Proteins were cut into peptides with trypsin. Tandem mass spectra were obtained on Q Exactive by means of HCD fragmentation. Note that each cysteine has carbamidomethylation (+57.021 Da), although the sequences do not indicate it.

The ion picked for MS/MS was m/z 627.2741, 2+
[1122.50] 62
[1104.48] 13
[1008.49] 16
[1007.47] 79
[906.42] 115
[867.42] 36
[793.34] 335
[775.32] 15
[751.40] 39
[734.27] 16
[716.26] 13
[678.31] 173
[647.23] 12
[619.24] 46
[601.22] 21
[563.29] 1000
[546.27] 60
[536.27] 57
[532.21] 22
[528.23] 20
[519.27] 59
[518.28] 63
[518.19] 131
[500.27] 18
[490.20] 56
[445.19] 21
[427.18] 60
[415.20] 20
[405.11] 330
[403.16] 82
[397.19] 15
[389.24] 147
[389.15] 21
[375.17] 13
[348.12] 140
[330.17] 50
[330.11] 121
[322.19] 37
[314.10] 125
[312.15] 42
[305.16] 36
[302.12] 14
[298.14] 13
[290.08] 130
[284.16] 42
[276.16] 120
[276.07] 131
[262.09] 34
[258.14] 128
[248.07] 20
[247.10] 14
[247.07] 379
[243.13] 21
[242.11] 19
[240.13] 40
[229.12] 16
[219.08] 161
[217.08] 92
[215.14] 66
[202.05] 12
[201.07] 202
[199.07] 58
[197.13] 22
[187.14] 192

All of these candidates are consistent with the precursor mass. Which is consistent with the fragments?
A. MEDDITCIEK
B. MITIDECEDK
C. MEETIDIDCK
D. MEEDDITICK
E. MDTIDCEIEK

Option E, MDTIDCEIEK.

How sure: 99%
Peak identities:
* 247.07 = b2
* 793.34 = y6
* 405.11 = int DCE
* 678.31 = y5
* 219.08 = a2
* 389.24 = y3
* 348.12 = b3
* 518.19 = int IDCE
* 258.14 = y2-H2O
* 330.11 = b3-H2O
* 276.16 = y2
* 906.42 = y7
* 403.16 = int CEI
* 1007.47 = y8
* 518.28 = y4
* 1122.50 = y9
* 490.20 = int TIDC
* 330.17 = int DTI
* 312.15 = int DTI-H2O
* 389.15 = int IDC
* 445.19 = int DTID
* 500.27 = y4-H2O
* 775.32 = y6-H2O
* 1104.48 = y9-H2O